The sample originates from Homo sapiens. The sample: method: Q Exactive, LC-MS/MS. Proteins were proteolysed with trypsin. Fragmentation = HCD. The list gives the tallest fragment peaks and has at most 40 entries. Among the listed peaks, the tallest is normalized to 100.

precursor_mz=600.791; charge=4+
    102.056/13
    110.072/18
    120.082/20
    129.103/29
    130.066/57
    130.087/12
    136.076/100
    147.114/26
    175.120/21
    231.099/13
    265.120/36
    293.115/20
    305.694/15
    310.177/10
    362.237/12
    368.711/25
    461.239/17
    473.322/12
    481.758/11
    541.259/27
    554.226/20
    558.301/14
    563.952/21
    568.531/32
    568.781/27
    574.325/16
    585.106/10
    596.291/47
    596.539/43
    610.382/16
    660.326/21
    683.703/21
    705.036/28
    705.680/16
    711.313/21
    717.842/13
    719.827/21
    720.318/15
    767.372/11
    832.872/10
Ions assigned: 175.120 y1 | 368.711 y5²⁺ | 481.758 y7²⁺ | 660.326 y10²⁺ | 717.842 y11²⁺ | 767.372 y12²⁺ | 563.952 y13³⁺ | 705.680 y16³⁺ | 568.531 y17⁴⁺ | 596.291 b4 | 711.313 b5 | 541.259 b8²⁺ | 719.827 b11²⁺ | 832.872 b13²⁺ | 102.056 a1 | 596.539 precursor-NH3⁴⁺ | 265.120 internal-EY-CO | 293.115 internal-EY | 120.082 F immonium | 136.076 Y immonium | 568.781 y17⁴⁺ isotope
Top candidate: ERYFDRVDENNPEYLRER
Estimated confidence: high
Could also be: -
Formula: C103H154N32O35; Monoisotopic mass: 2399.1254 Da; Matched intensity: 61%; Residues the ladder does not order: Y3-F4, E9-N11, P12-E13, Y14-E17